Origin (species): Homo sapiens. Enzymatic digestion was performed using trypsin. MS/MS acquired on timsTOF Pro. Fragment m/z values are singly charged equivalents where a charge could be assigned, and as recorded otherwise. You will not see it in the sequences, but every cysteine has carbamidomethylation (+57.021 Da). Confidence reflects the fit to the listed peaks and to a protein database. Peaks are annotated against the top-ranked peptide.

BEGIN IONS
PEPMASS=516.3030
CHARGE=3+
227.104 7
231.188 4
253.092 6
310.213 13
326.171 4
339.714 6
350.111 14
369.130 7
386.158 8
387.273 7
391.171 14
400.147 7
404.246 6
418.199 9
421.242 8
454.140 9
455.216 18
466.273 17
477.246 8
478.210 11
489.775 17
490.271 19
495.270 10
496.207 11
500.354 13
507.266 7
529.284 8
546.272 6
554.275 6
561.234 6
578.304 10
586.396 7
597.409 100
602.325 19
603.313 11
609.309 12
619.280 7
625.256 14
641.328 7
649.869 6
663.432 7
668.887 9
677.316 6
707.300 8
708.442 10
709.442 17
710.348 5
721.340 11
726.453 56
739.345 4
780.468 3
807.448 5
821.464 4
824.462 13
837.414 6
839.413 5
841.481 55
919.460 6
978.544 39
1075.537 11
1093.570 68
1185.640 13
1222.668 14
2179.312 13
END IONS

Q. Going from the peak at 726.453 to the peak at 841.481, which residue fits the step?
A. The residue matching the gap of 115.028 is aspartate (D), residue mass 115.027.

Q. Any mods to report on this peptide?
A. Modifications to report: none.

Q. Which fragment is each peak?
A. {"387.27": "y3", "500.35": "y4", "597.41": "y5", "726.45": "y6", "841.48": "y7", "421.24": "y7(2+)", "978.54": "y8", "489.78": "y8(2+)", "1093.57": "y9", "821.46": "b7", "708.44": "y6-18", "824.46": "y7-17", "602.33": "y10-18(2+)", "227.10": "internal-EP", "253.09": "internal-DH", "310.21": "internal-PIV", "455.22": "internal-DEPI"}

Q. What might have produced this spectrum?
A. LVIKDHDEPIVLR
Chance of being right: 99%

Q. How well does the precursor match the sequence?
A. Using the theoretical m/z of 516.3032, one obtains an error of -0.5 ppm.